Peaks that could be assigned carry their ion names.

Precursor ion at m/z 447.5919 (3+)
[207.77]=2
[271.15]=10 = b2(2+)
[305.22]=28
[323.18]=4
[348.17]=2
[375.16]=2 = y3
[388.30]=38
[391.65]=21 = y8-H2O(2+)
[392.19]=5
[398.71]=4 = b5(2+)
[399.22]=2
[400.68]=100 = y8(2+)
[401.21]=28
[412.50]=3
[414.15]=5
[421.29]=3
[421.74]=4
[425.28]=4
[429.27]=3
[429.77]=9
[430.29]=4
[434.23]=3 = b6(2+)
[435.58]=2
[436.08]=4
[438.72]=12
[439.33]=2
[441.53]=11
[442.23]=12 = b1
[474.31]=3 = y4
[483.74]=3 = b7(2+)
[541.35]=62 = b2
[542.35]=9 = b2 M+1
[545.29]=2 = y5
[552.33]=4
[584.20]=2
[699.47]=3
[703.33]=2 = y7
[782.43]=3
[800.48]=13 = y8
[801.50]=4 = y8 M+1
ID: [TMTpro]-HVPGTAVAER [0.99]
Elemental formula: C52[13C]7H98N16[15N]2O17; Intensity explained: 57%; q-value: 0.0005; Species: Streptomyces formicae; Order not fixed by the main ion series: G4-T5, A8-R10

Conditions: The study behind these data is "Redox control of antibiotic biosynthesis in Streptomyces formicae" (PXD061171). Species sampled: Streptomyces formicae. Conditions of this sample: material: whole-cell biomass; medium: SFM agar; time: 5 days growth. Protease: trypsin. How were the spectra acquired? On Orbitrap Eclipse, using CID. Expect fragment mass errors of up to 0.5 m/z.